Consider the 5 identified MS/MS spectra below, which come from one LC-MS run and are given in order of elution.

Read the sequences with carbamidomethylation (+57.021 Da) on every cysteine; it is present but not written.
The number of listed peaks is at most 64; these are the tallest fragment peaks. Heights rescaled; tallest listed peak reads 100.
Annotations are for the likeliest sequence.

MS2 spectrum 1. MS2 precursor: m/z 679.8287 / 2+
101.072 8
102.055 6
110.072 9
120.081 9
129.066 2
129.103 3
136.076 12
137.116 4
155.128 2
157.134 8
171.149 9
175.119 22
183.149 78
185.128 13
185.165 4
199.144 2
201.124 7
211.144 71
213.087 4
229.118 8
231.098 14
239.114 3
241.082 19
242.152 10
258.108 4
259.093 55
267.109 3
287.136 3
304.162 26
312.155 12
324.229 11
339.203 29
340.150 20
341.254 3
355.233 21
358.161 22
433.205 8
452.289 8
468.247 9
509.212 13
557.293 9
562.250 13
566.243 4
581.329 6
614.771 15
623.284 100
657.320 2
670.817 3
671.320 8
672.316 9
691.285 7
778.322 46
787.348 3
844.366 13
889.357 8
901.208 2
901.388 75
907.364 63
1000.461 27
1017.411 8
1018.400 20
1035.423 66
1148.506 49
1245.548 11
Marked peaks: y1+ +R 175.119 | y2+ +E 304.162 | y3+ +E 433.205 | y4+ +E 562.250 | y5+ +E 691.285 | y6+ +S 778.322 | y7+ +E 907.364 | y8+ +Q 1035.423 | y9+ +L 1148.506 | y10++ +P 623.284 | b2+ +LP 211.144 | b3+ +L 324.229 | b4+ +Q 452.289 | b5+ +E 581.329 | y2-NH3+ 287.136 | y7-H2O+ 889.357 | y8-H2O+ 1017.411 | y8-NH3+ 1018.400 | y8-H2O++ 509.212 | y9-NH3++ 566.243 | y10-NH3++ 614.771 | a2+ 183.149 | precursor-H2O++ 670.817 | internal-EE-CO 231.098 | internal-EE-H2O 241.082 | internal-LQ 242.152 | internal-QE 258.108 | internal-EE 259.093 | internal-PLQ 339.203 | internal-PLQE 468.247 | Q immonium 101.072 | E immonium 102.055
ID: LPLQESEEEER - 0.99
Chemical formula: C56H91N15O24; Matched intensity: 70%; Backbone bonds with an ion: 10 of 10; Source protein: Nuclear autoantigen Sp-100 (SP100, P23497)

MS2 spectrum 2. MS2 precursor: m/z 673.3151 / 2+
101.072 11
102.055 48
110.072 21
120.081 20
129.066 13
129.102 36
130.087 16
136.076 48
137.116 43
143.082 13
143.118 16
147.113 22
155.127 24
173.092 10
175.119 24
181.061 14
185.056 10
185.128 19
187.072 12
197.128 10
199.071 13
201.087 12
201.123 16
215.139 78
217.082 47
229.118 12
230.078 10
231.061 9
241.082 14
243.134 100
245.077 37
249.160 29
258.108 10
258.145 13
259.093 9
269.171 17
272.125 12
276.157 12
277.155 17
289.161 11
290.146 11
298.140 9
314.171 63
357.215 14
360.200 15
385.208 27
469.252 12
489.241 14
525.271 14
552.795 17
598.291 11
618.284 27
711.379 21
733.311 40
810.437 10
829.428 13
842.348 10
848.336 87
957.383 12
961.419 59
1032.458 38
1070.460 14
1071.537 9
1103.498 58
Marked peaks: y1+ +R 175.119 | y3+ +GG 289.161 | y4+ +A 360.200 | y5+ +E 489.241 | y6+ +E 618.284 | y7+ +D 733.311 | y8+ +D 848.336 | y9+ +L 961.419 | y10+ +A 1032.458 | y11+ +A 1103.498 | b2+ +LQ[Deamidated] 243.134 | b3+ +A 314.171 | b4+ +A 385.208 | a2+ 215.139 | a4+ 357.215 | internal-AG-CO 101.072 | internal-AG 129.066 | internal-AA 143.082 | internal-Q[Deamidated]A-CO 173.092 | internal-AL 185.128 | internal-Q[Deamidated]A 201.087 | internal-LD-CO 201.123 | internal-DE-CO 217.082 | internal-LD 229.118 | internal-DD 231.061 | internal-EE-H2O 241.082 | internal-DE 245.077 | internal-EAG 258.108 | internal-EE 259.093 | internal-Q[Deamidated]AA 272.125 | E immonium 102.055
ID: LQ[Deamidated]AALDDEEAGGR - 0.99
Chemical formula: C54H88N16O24; Matched intensity: 63%; Backbone bonds with an ion: 10 of 12; Source protein: Heterogeneous nuclear ribonucleoprotein U (HNRNPU, Q00839)

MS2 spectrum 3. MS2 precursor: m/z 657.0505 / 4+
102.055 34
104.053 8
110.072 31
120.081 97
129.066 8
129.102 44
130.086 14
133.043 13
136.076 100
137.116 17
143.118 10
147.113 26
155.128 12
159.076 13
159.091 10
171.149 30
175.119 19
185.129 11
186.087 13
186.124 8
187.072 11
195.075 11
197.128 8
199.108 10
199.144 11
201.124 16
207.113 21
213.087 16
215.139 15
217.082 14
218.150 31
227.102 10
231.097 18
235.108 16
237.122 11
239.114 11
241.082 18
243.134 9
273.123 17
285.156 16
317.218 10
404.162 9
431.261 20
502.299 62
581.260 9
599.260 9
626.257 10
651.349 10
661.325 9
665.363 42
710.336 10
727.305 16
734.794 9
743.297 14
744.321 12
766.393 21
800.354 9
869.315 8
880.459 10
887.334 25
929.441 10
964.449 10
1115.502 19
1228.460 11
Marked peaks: y1+ +K 147.113 | y2+ +A 218.150 | y3+ +V 317.218 | y4+ +N 431.261 | y5+ +A 502.299 | y6+ +Y 665.363 | y8+ +NT 880.459 | y1-H2O+ 129.102 | y1-NH3+ 130.086 | y2-NH3+ 201.124 | b2-H2O+ 241.082 | b5-H2O+ 626.257 | b6-H2O+ 727.305 | b7-H2O+ 887.334 | b10-H2O+ 1228.460 | b12-H2O++ 743.297 | a1+ 102.055 | a2+ 231.097 | internal-AN 186.087 | internal-PE-CO 199.108 | internal-YA-CO 207.113 | internal-EI-CO 215.139 | internal-PE 227.102 | internal-YA 235.108 | internal-TH 239.114 | internal-EI 243.134 | internal-ANV 285.156 | H immonium 110.072 | F immonium 120.081 | C(cam) immonium 133.043 | Y immonium 136.076
ID: EEFTHTCPEDKEIENTYANVAK - 0.90
Chemical formula: C112H169N29O42S; Matched intensity: 66%; Backbone bonds with an ion: 7 of 21; Source protein: Chloride intracellular channel protein 2 (CLIC2, O15247)

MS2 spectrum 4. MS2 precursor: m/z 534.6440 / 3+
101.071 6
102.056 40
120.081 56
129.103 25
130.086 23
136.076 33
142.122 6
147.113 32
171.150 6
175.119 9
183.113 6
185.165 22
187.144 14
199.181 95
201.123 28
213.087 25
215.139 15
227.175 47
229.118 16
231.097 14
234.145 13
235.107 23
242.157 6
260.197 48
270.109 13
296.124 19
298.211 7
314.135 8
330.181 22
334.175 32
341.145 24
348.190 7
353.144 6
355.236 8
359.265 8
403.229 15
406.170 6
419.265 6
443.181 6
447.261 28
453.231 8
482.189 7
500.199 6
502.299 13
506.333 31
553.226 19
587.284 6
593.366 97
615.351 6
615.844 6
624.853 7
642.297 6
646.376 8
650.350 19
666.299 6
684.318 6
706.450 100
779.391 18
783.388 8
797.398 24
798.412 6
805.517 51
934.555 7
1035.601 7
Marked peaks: y1+ +K 147.113 | y2+ +L 260.197 | y3+ +V 359.265 | y4+ +F 506.333 | y5+ +S 593.366 | y6+ +L 706.450 | y7+ +V 805.517 | y8+ +E 934.555 | y9+ +T 1035.601 | b2+ +LL 227.175 | b3+ +A 298.211 | b4+ +G 355.236 | b8+ 797.398 | y1-H2O+ 129.103 | y1-NH3+ 130.086 | b7-H2O+ 650.350 | b8-H2O+ 779.391 | a2+ 199.181 | internal-LS-H2O 183.113 | internal-LS 201.123 | internal-PD 213.087 | internal-EV 229.118 | internal-TE 231.097 | internal-SF 235.107 | internal-GPD 270.109 | internal-PDT-H2O 296.124 | internal-PDT 314.135 | internal-LSF-H2O 330.181 | internal-SFV 334.175 | internal-AGPD 341.145 | internal-LSF 348.190 | internal-VLSF 447.261 | E immonium 102.056 | F immonium 120.081
ID: LLAGPDTEVLSFVLK - 0.99
Chemical formula: C75H124N16O22; Matched intensity: 78%; Backbone bonds with an ion: 12 of 14; Source protein: Ras association domain-containing protein 5 (RASSF5, Q8WWW0)

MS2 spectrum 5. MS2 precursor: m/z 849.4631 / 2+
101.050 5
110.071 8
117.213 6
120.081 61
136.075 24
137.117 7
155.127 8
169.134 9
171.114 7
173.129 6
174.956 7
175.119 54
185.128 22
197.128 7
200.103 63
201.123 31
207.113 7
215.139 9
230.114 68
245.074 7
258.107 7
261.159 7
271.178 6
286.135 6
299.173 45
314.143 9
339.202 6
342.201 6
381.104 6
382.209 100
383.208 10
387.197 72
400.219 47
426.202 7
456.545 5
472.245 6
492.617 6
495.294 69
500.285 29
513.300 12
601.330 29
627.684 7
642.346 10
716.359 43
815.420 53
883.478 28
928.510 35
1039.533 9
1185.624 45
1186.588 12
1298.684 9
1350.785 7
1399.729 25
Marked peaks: y1+ +R 175.119 | y3+ +PD 387.197 | y4+ +L 500.285 | y5+ +T 601.330 | y6+ +D 716.359 | y7+ +V 815.420 | y8+ +I 928.510 | y10+ +EQ 1185.624 | y11+ +I 1298.684 | y12+ +T 1399.729 | b2+ +[Carbamyl]-GV 200.103 | b3+ +V 299.173 | b4+ +T 400.219 | b5+ +I 513.300 | b6+ +E 642.346 | b8+ +QI 883.478 | y9-NH3+ 1039.533 | b4-H2O+ 382.209 | b5-H2O+ 495.294 | a3+ 271.178 | internal-VT-CO 173.129 | internal-TI-H2O 197.128 | internal-VT 201.123 | internal-TI 215.139 | internal-EQ-CO 230.114 | internal-EQ 258.107
ID: [Carbamyl]-GVVTIEQIVDTLPDR - 0.99
Chemical formula: C73H124N20O26; Matched intensity: 77%; Backbone bonds with an ion: 12 of 14; Source protein: Polyunsaturated fatty acid 5-lipoxygenase (ALOX5, P09917)

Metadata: The sample derives from Homo sapiens. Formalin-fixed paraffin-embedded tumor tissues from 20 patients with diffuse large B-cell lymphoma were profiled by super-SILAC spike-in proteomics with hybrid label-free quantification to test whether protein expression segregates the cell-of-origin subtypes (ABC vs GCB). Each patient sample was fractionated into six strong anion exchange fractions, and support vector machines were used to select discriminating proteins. Sample details: material: formalin-fixed paraffin-embedded tumor tissue; clinical group: diffuse large B-cell lymphoma; mixed: patient tumor and super-SILAC cell line standard; extract: tryptic peptides, strong anion exchange fractionation. The proteins were cleaved with trypsin. These are HCD spectra.